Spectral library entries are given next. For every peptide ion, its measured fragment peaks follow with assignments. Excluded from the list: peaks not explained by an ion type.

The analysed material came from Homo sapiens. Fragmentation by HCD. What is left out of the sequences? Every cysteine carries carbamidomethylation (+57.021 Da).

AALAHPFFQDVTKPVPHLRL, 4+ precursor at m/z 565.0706
110.072 43 H immonium
115.087 54 a2
120.081 27 F immonium
143.082 30 b2
197.129 11 internal PV
209.104 25 internal AH
230.150 25 internal TK
288.203 17 y2
318.204 22 y5^2+
322.187 31 internal LAH
416.267 11 y7^2+
436.268 11 a5
464.262 19 b5
480.314 12 y8^2+
598.675 18 y15^3+
599.009 23 y15^3+ iso1
635.397 58 y5
637.886 18 y11^2+
644.358 17 y16^3+
705.735 25 y18^3+
775.450 14 y13^2+
831.521 100 y7
855.457 13 b8
897.510 69 y15^2+
Conf.: very high, 99%